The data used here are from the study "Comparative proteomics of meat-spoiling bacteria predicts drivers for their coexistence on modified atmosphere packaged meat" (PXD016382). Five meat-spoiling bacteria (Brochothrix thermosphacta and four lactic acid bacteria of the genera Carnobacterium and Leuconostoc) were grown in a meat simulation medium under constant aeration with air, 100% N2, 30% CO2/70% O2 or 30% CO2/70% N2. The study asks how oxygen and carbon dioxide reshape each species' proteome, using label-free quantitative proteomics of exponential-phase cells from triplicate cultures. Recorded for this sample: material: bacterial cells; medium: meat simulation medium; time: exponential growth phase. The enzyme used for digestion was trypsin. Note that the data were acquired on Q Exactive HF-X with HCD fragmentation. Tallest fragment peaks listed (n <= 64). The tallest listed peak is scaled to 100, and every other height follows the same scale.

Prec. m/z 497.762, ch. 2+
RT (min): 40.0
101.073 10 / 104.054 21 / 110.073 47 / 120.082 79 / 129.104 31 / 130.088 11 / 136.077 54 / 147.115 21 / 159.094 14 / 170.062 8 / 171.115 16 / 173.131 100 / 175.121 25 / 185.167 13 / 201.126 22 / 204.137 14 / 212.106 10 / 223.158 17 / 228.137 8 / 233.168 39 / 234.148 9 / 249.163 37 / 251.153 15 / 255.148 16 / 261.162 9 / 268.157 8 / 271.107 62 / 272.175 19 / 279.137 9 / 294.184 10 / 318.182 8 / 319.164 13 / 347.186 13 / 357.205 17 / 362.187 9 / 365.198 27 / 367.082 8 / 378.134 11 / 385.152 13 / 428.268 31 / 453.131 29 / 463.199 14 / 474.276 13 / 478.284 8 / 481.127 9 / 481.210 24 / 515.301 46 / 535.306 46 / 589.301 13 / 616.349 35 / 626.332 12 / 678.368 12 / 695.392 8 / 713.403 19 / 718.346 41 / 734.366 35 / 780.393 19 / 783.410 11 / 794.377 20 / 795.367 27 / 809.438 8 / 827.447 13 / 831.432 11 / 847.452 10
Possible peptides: {"FLEEEISK": "90%"}
Modifications: none
Molecular formula: C45H71N9O16
Calculated mass: 993.5019 Da
Explained intensity: 18%
Cleavages seen: 4 of 7
Precursor neutral mass: 993.509 Da
Annotation: 120.082: Imm-F; 129.104: y1-H2O; 130.088: y1-NH3; 147.115: y1; 233.168: a2; 234.148: y2; 261.162: b2; 734.366: y6; 847.452: y7
Further peaks fit a co-eluting peptide: YLEDLADR, charge 2, m/z 497.75; its peaks: 175.121: y1; 474.276: y4; 589.301: y5; 718.346: y6; 831.432: y7